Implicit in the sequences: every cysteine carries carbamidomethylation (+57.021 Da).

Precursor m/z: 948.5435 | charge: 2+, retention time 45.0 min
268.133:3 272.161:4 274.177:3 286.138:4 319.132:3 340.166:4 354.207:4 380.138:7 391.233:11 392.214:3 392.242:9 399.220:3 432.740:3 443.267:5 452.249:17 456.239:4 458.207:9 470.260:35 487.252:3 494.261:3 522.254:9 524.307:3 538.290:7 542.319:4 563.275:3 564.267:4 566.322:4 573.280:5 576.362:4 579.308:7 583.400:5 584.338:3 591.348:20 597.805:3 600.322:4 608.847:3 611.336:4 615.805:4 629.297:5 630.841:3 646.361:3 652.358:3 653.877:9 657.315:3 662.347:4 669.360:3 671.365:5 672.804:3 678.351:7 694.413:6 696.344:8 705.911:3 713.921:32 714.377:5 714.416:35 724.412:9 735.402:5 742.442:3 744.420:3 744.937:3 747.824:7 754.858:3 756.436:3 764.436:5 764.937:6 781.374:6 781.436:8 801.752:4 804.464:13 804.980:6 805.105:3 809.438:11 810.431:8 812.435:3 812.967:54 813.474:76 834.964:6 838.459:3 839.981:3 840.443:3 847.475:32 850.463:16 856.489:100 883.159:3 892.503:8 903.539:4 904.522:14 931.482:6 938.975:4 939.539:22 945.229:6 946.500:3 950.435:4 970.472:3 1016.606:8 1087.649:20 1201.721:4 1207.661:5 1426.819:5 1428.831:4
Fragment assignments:
- y3, 391.23
- y5, 591.35
- y8, 903.54
- y9, 1016.61
- y10, 1087.65
- y13, 1426.82
- y13 2+, 713.92
- y14 2+, 764.44
- y15 2+, 812.97
- y16 2+, 856.49
- b3, 272.16
- b5, 470.26
- b7, 696.34
- b8, 809.44
- y15-NH3 2+, 804.46
- y16-H2O 2+, 847.48
- b5-H2O, 452.25
- b7-H2O, 678.35
- p-H2O 2+, 939.54
- internal SPT, 286.14
- internal PEIAI, 524.31
- internal PTPEI, 538.29
- y14 2+ isotope, 764.94
- y15 2+ isotope, 813.47
Best candidate: LASPTPEIAIQALSIFPK (99%)
Molecular formula: C89H146N20O25 | Theoretical neutral mass: 1895.0768 Da | Explained intensity: 56% | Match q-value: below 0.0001

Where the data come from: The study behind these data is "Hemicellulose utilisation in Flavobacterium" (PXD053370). Organism(s): Flavobacterium sp. F52. Proteolysis: trypsin. Source instrument: Orbitrap Fusion.